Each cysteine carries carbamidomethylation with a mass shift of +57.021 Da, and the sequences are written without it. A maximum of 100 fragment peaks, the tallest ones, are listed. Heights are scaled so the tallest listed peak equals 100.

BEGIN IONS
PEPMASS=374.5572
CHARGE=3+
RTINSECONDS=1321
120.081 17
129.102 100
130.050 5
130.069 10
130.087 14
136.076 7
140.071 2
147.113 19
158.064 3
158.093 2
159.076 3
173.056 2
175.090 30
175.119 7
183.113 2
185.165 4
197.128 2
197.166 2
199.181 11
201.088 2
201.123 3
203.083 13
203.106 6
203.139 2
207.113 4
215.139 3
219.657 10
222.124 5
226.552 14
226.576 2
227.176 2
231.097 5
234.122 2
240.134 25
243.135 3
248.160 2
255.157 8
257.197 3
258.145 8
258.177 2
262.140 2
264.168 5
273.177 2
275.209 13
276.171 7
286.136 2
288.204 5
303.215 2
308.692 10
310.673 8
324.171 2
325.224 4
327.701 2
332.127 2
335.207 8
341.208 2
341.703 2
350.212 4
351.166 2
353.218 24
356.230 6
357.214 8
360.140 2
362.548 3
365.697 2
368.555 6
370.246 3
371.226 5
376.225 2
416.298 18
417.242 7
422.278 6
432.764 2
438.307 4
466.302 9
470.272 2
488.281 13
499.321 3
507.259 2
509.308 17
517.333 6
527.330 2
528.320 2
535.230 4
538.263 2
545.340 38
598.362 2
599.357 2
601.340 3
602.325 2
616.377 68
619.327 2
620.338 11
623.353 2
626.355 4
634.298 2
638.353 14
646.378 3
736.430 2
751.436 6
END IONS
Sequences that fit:
1. EKIIESFKK - 0.99
Molecular formula: C52H88N12O15
Mass error: +0.5 ppm
Cleavages seen: 7 of 8
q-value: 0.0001
Order not fixed by the main ion series: E1-K2
Assignments: Imm-F 120.081 | y1-H2O+ 129.102 | y1-NH3+ 130.087 | y1+ 147.113 | b2-H2O+ 240.134 | y4++ 255.157 | y2-H2O+ 257.197 | b2+ 258.145 | y2+ 275.209 | y5-H2O++ 310.673 | b3-H2O+ 353.218 | p-H2O+++ 368.555 | b3+ 371.226 | y6++ 376.225 | y3+ 422.278 | y7++ 432.764 | b4-H2O+ 466.302 | b8++ 488.281 | y4+ 509.308 | y5-H2O+ 620.338 | y5+ 638.353 | y6+ 751.436

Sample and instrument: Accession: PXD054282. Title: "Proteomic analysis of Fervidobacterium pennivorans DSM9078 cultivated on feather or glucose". Sample: Fervidobacterium pennivorans DSM 9078. Sample details: strain: DSM 9078; genome: CP003260. Protease used: trypsin. The instrument in this experiment was Orbitrap Exploris 480.